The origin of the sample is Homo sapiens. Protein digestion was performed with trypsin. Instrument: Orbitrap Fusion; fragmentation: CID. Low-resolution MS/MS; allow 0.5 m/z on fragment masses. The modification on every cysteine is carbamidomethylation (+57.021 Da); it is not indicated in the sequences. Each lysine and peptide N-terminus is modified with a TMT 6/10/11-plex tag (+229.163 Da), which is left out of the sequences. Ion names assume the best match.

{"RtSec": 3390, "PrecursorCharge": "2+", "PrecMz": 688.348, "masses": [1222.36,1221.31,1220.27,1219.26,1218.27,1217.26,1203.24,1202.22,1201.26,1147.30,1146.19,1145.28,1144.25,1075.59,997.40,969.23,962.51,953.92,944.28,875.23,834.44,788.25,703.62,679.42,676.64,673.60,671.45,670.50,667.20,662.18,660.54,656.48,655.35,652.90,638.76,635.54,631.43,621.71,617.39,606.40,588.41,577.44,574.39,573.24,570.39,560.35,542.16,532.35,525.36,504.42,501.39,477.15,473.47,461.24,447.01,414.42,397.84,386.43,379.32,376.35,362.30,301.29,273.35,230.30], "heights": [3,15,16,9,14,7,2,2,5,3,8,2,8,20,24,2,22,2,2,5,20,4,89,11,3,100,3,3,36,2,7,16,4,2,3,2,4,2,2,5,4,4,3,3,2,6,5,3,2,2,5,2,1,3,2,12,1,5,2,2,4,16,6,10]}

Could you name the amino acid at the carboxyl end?
It is arginine (R).

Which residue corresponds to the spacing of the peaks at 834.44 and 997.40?
They sit 162.96 apart, and that matches tyrosine (Y) (residue mass 163.06).

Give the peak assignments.
| m/z | ion |
|---|---|
| 379.32 | y_3 +FGR |
| 542.16 | y_4 +Y |
| 673.60 | y_5 +M |
| 962.51 | y_8 +SSD |
| 1075.59 | y_9 +I |
| 301.29 | b_1 +A |
| 414.42 | b_2 +I |
| 501.39 | b_3 +S |
| 588.41 | b_4 +S |
| 703.62 | b_5 +D |
| 834.44 | b_6 +M |
| 997.40 | b_7 +Y |
| 362.30 | y_3-17 |
| 525.36 | y_4-17 |
| 655.35 | y_5-18 |
| 656.48 | y_5-17 |
| 570.39 | b_4-18 |
| 273.35 | a_1 |
| 386.43 | a_2 |
| 560.35 | a_4 |
| 679.42 | precursor-18^2+ |

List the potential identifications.
  AISSDMYFGR	almost certain, 99%

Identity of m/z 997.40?
m/z 997.40 is assigned as b_7, that is, the first 7 residues (AISSDMY), charge 1+.

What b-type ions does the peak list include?
b1, b2, b3, b4, b5, b6 and b7.

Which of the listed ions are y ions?
y3, y4, y5, y8 and y9.

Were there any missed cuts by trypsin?
None present.